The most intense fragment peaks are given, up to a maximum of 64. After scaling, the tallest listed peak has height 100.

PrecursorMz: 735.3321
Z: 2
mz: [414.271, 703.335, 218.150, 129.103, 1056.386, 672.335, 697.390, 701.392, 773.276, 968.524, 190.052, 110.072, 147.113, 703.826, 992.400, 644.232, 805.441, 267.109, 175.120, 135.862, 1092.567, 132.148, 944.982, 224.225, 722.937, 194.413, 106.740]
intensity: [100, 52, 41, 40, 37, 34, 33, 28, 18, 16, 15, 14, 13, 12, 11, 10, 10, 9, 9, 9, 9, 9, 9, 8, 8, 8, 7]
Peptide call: (ac)-M(ox)ESTHEPADPVAK
Confidence in the match: 99%
Mods: acetylation on the N-terminus and oxidation on M1 | Monoisotopic mass: 1468.6504 Da | Error: -0.5 ppm | Explained intensity: 69% | Bond coverage: 6 of 12 | Source protein: Major facilitator superfamily (MFS) profile domain-containing protein (SMACR_03932, A0A8S8ZZH7) | Location: 1-13 | Measured neutral mass: 1468.650 Da | Order taken from the database: E2-H5, P7-D9, P10-V11
Fragment annotation:
147.113: y1
218.150: y2
414.271: y4
697.390: y7
190.052: b1
644.232: b5
773.276: b6
1056.386: b9
129.103: y1-18
992.400: b9-64
703.335: precursor-64^2
267.109: internal-HE
110.072: imm(H)

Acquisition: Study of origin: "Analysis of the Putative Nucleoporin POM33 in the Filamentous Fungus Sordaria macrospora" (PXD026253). The biological source of the sample is Sordaria macrospora. Mycelium grown 3 d in liquid BMM; anti-TagRFP-T immunoprecipitation on Protein G Dynabeads; SDS-PAGE, lanes cut into 4 pieces, tryptic in-gel digestion, C18 StageTips; nanoLC C18 94 min gradient, Q Exactive HF, top10 HCD DDA; MaxQuant LFQ. Experimental condition: material: mycelium; medium: biomalt maize medium (BMM), liquid; time: 3 days growth; extract: anti-TagRFP-T pulldown, in-gel tryptic digest. Proteolysis: trypsin. MS used: Q Exactive HF. The software merged each recognised isotope cluster into one peak at charge 1.